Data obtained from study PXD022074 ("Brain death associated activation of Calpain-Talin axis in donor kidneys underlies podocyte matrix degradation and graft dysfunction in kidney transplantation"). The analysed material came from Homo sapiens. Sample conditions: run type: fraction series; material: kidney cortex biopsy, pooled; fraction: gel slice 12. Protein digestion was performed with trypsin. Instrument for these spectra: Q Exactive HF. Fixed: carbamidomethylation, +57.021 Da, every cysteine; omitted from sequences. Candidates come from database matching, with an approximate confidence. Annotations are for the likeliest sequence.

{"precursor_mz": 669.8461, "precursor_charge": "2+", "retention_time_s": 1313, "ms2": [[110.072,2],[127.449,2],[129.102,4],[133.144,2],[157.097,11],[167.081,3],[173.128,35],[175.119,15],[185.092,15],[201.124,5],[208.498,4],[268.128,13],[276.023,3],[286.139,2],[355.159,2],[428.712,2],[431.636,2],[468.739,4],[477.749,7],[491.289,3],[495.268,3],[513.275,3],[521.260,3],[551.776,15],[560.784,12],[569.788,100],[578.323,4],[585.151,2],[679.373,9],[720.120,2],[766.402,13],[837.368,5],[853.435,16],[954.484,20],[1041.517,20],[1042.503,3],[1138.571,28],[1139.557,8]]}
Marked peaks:
175.12 y1 +R
491.29 y4 +STK
578.32 y5 +S
679.37 y6 +T
766.40 y7 +S
853.44 y8 +S
954.48 y9 +T
477.75 y9++
1041.52 y10 +S
521.26 y10++
1138.57 y11 +P
569.79 y11++
201.12 b2 +SL
468.74 y9-H2O++
560.78 y11-H2O++
173.13 a2
157.10 PS-CO internal
167.08 PS-H2O internal
185.09 PS internal
268.13 PST-H2O internal
286.14 PST internal
Best candidate: SLPSTSSTSSTKR
Match probability: 99%
Modified residues: none; Calculated mass: 1337.6787 Da; Mass error: -0.8 ppm; Share of listed intensity explained: 84%; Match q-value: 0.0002; Protein match: Nuclear factor 1 A-type (NFIA, Q12857); Location: 265-277; Precursor neutral mass: 1337.678 Da; Order not shown by the fragments: S1-L2, S10-K12